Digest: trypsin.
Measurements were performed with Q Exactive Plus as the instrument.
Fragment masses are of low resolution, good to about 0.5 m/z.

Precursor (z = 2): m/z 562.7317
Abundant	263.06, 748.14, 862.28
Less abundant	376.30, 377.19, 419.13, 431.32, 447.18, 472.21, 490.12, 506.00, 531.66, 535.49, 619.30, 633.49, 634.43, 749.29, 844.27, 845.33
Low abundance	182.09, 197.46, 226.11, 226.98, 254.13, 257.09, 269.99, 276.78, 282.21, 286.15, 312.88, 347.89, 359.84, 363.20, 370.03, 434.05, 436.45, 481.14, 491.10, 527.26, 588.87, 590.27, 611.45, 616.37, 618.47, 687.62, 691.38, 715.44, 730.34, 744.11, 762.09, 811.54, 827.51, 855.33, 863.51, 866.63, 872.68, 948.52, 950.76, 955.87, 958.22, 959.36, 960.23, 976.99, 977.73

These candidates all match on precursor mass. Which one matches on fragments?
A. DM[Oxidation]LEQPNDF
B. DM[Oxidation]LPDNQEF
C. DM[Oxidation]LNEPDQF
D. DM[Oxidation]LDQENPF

Answer: D

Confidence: very strong
What each peak is: 862.28 y7 or b7, 263.06 y2 or b2, 748.14 b6, 845.33 b7-NH3 or y7-NH3, 377.19 y3, 619.30 b5, 634.43 y5, 376.30 b3, 506.00 y4, 844.27 b7-H2O or y7-H2O, 730.34 b6-H2O, 616.37 y5-H2O, 959.36 b8